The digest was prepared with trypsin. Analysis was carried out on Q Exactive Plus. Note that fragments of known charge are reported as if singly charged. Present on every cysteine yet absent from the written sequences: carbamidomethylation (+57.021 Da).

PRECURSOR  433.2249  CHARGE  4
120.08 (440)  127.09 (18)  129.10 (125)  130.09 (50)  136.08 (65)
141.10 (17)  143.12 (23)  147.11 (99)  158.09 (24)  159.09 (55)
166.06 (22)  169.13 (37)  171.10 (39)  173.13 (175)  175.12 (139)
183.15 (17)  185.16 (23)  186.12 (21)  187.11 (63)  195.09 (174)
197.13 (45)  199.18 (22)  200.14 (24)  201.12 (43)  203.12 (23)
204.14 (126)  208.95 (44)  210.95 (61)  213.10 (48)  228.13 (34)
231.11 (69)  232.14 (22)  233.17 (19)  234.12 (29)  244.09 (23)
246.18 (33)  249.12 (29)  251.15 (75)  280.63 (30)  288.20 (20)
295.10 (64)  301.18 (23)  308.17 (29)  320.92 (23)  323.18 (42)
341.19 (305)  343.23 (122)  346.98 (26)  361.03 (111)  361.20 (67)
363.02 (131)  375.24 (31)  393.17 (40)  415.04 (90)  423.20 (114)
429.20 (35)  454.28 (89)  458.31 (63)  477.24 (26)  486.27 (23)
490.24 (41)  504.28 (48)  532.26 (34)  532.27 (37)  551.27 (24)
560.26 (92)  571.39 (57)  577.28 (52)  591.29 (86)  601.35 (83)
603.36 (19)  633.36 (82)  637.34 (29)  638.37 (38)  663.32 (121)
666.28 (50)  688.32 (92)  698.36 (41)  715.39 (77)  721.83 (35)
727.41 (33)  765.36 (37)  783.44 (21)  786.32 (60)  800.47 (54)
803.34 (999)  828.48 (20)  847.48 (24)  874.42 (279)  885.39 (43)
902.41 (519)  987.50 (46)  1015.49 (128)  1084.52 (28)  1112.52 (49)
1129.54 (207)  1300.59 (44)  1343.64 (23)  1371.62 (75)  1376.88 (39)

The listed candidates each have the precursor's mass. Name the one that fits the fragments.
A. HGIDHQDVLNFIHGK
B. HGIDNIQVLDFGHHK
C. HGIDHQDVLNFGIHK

HGIDHQDVLNFIHGK, candidate A. Matched b and y ion counts: 20 for A, 4 for B and 17 for C.

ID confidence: 99%
Peaks accounted for:
  147.11 y1
  204.14 y2
  341.19 y3
  171.10 y3++
  454.28 y4
  601.35 y5
  301.18 y5++
  201.12 y5+++
  715.39 y6
  828.48 y7
  195.09 b2
  308.17 b3
  423.20 b4
  560.26 b5
  280.63 b5++
  688.32 b6
  803.34 b7
  902.41 b8
  1015.49 b9
  1129.54 b10
  129.10 y1-H2O
  130.09 y1-NH3
  186.12 y2-H2O
  187.11 y2-NH3
  323.18 y3-H2O
  698.36 y6-NH3
  786.32 b7-NH3
  393.17 b7-H2O++
  885.39 b8-NH3
  1112.52 b10-NH3
  532.26 a5
  874.42 a8
  987.50 a9
  200.14 int LN-CO
  228.13 int LN
  244.09 int QD
  251.15 int IH
  120.08 F immonium